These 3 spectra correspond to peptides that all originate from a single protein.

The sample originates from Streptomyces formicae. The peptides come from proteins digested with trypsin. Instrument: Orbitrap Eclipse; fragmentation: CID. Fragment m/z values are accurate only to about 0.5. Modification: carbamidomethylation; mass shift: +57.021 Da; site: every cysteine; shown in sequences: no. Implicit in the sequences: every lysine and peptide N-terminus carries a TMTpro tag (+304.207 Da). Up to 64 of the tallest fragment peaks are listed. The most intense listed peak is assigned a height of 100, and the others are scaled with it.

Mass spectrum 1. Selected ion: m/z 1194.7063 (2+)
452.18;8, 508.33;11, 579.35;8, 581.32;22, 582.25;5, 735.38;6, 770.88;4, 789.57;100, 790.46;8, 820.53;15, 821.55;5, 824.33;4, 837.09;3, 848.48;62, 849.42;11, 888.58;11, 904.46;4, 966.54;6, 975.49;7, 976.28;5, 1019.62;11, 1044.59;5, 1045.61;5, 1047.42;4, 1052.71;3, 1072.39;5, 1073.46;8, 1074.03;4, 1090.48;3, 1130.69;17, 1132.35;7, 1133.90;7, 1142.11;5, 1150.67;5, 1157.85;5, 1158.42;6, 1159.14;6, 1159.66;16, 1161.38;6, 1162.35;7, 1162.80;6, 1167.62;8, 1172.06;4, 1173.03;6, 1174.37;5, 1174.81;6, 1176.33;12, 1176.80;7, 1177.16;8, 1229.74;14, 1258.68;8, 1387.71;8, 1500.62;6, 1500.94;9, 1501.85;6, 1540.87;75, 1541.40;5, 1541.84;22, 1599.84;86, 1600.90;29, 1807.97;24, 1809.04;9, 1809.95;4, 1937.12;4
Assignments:
m/z 508.33: y2 +GK
m/z 579.35: y3 +A
m/z 789.57: y5 +PL
m/z 888.58: y6 +V
m/z 1130.69: y8 +EL
m/z 1229.74: y9 +V
m/z 1540.87: y12 +PVD
m/z 770.88: y12^2+
m/z 1807.97: y15 +PGI
m/z 904.46: y15^2+
m/z 1937.12: y16 +E
m/z 452.18: b1 +F
m/z 581.32: b2 +E
m/z 735.38: b4 +PG
m/z 848.48: b5 +I
m/z 1044.59: b7 +PV
m/z 1159.66: b8 +D
m/z 1258.68: b9 +V
m/z 1387.71: b10 +E
m/z 1500.94: b11 +L
m/z 1599.84: b12 +V
m/z 820.53: a5
m/z 582.25: b2 isotope
m/z 790.46: y5 isotope
m/z 849.42: b5 isotope
m/z 1501.85: b11 isotope
m/z 1600.90: b12 isotope
m/z 1809.04: y15 isotope
Plausible peptides:
- FEPGIPVDVELVPLAGK [0.99]

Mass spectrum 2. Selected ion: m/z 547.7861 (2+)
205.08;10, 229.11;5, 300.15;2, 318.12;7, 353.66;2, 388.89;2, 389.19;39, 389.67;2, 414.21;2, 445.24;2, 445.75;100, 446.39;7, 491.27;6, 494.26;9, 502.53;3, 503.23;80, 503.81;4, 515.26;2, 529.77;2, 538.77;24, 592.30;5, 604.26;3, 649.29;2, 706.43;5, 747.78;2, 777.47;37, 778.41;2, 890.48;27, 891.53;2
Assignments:
m/z 205.08: y2 +DA
m/z 318.12: y3 +L
m/z 389.19: y4 +A
m/z 503.23: y6 +GG
m/z 604.26: y7 +T
m/z 491.27: b2 +GE
m/z 592.30: b3 +T
m/z 649.29: b4 +G
m/z 706.43: b5 +G
m/z 777.47: b6 +A
m/z 890.48: b7 +L
m/z 300.15: y3-H2O
m/z 538.77: prec-H2O^2+
m/z 778.41: b6 isotope
m/z 891.53: b7 isotope
Plausible peptides:
- GETGGALDA [0.99]

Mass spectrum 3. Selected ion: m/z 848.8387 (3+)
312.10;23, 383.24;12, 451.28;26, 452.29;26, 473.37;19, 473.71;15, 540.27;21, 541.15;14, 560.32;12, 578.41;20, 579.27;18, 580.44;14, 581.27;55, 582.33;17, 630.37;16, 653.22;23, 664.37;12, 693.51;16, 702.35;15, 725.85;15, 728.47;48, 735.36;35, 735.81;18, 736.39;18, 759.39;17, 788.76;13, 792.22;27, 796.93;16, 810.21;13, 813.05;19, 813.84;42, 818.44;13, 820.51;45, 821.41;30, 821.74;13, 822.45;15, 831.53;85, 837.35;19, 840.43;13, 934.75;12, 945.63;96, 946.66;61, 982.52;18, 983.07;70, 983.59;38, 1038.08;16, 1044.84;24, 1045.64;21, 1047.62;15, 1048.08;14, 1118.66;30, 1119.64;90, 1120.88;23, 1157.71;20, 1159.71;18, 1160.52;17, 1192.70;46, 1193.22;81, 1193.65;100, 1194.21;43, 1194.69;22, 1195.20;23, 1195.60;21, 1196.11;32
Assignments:
m/z 664.37: y3 +GKR
m/z 945.63: y6 +PLA
m/z 1044.84: y7 +V
m/z 1157.71: y8 +L
m/z 693.51: y10^2+ +VE
m/z 983.07: y16^2+
m/z 452.29: b1 +F
m/z 581.27: b2 +E
m/z 1159.71: b8
m/z 473.37: y6^2+ or b6^2+
m/z 735.36: y4 or b4
m/z 582.33: b2 isotope
m/z 946.66: y6 isotope
Plausible peptides:
- FEPGIPVDVELVPLAGKR [0.99]

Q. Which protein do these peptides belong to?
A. Urease subunit beta (ureB, A0A291Q1B3).

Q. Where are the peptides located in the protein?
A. FEPGIPVDVELVPLAGK (83-99), FEPGIPVDVELVPLAGKR (83-100), GETGGALDA (107-115).

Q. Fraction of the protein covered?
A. 23% of the protein: 27 of 115 residues.